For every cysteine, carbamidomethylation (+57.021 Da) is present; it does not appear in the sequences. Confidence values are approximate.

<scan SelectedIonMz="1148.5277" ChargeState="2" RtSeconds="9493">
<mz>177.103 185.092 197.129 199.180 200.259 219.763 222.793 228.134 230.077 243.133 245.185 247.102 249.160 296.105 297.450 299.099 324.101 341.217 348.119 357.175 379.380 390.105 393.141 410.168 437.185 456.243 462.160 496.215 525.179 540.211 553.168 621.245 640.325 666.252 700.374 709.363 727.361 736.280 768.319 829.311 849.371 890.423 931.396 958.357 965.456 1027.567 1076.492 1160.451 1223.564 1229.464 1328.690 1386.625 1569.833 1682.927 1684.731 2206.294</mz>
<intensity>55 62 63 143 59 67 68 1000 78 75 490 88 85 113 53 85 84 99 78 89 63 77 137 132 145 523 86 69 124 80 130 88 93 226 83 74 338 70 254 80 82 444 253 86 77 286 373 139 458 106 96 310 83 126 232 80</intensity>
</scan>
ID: VQIDPSSYGEFYGGDCYIIL
Estimated confidence: 99%
Modified residues: only the fixed ones | Molecular formula: C105H150N22O34S | Calculated mass: 2295.0406 Da | Precursor error: +0.1 ppm | Matched intensity: 54% | Bond coverage: 10 of 19 | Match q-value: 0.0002 | Protein match: Scinderin (Scin, Q60604) | Position in protein: 409-428 | Protein's organism: Mus musculus | Observed mass: 2295.041 Da | Cleavage: one end was not made by the enzyme | Order not fixed by the main ion series: V1-Q2, P5-S6, G9-E10, G13-I18
Annotated peaks:
| m/z | ion |
|---|---|
| 228.134 | b2 |
| 456.243 | b4 |
| 245.185 | y2 |
| 1223.564 | b11 |
| 890.423 | b8 |
| 1076.492 | b10 |
| 727.361 | b7 |
| 1386.625 | b12 |
| 437.185 | internal-CYI |
| 393.141 | internal-YGGD |
| 296.105 | internal-CY-28 |
| 341.217 | b3 |
| 640.325 | b6 |
| 357.175 | internal-QID |
| 324.101 | internal-CY |
| 230.077 | internal-GGD |
| 390.105 | internal-GGDC |
| 185.092 | internal-PS |

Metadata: This sample is of Mus musculus origin. Sample conditions: strain: Pkd1 flox/flox; Pax8rtTA; TetOCre; material: primary kidney cell culture; extract: anti-Anks3 immunoprecipitate, 75 kDa gel band. Proteins were digested with trypsin. The measurements were made on Q Exactive Plus.